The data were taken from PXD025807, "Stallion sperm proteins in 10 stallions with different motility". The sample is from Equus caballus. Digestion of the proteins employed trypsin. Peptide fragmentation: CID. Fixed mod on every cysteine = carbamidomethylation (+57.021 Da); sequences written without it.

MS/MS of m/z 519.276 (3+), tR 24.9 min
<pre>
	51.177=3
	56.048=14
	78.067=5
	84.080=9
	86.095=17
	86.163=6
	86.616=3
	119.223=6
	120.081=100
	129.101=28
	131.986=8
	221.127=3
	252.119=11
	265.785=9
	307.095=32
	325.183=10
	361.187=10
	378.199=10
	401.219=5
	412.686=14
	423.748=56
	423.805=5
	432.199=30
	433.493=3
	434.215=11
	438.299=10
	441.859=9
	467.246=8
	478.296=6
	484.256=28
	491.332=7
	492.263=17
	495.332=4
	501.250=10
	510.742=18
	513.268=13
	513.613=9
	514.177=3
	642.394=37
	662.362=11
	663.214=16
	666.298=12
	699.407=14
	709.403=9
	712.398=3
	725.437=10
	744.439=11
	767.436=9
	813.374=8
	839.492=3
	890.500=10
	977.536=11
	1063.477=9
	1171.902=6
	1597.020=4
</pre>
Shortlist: {"KLPVGFTFSFPCR": 0.99}
Formula: C74H110N18O17S
Calculated mass: 1554.8017 Da
Matched intensity: 38%
Bond coverage: 7 of 12
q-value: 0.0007
Neutral mass: 1554.806 Da
Matched peaks: immonium F at 120.081 | b6 at 642.394 | y3 at 432.199 | immonium L/I at 86.095 | prec-H2O^3 at 513.268 | y5 at 666.298 | b9 at 977.536 | b8 at 890.500 | b4 at 438.299 | b7-H2O at 725.437 | immonium K-NH3 at 84.080 | y6 at 813.374 | b5-NH3 at 478.296 | internal PVGF at 401.219 | b5 at 495.332